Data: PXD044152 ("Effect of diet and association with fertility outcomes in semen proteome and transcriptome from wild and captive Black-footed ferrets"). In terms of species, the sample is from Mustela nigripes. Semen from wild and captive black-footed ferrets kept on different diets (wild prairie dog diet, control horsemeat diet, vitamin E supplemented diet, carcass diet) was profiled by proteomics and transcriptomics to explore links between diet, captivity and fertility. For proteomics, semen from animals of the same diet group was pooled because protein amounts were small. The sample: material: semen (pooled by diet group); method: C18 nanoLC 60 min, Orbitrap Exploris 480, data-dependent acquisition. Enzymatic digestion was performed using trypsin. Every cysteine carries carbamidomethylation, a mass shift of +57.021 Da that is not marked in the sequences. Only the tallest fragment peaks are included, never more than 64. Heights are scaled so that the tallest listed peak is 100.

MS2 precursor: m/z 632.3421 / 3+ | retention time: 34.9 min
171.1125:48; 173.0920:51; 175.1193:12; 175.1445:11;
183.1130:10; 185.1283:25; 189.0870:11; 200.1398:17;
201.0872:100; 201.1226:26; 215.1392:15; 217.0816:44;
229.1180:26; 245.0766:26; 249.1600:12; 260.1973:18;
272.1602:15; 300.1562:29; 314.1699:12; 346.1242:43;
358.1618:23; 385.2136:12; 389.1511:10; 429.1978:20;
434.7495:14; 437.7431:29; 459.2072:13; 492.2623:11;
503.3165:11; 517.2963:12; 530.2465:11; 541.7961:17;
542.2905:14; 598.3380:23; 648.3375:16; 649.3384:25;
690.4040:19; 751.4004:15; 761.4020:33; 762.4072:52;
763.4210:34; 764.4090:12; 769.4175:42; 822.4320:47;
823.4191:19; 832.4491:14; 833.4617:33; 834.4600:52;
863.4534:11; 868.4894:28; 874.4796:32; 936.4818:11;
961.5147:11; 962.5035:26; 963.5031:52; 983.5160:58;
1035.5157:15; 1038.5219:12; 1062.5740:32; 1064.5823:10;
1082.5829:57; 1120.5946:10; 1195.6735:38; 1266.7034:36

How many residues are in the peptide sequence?
Its length is 17 residues.

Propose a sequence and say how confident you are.
GLTDELALVDVHEDKLK
Chance of being right: 99%

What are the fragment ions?
171.1125 -> b2+, 260.1973 -> y2+, 272.1602 -> b3+, 314.1699 -> internal ELA, 346.1242 -> internal TDE, 358.1618 -> internal DEL, 385.2136 -> y6++, 434.7495 -> y7++, 459.2072 -> internal LTDE, 492.2623 -> y8++, 503.3165 -> y4+, 541.7961 -> y9++, 598.3380 -> y10++, 690.4040 -> y12++, 769.4175 -> y6+, 868.4894 -> y7+, 983.5160 -> y8+, 1064.5823 -> y9-H2O+, 1082.5829 -> y9+, 1195.6735 -> y10+, 1266.7034 -> y11+
Likely co-fragmented peptide: AEVEAIMEQLK, 2+, precursor 630.83. Ions: 201.0872 -> b2+, 300.1562 -> b3+, 429.1978 -> b4+, 517.2963 -> y4+, 648.3375 -> y5+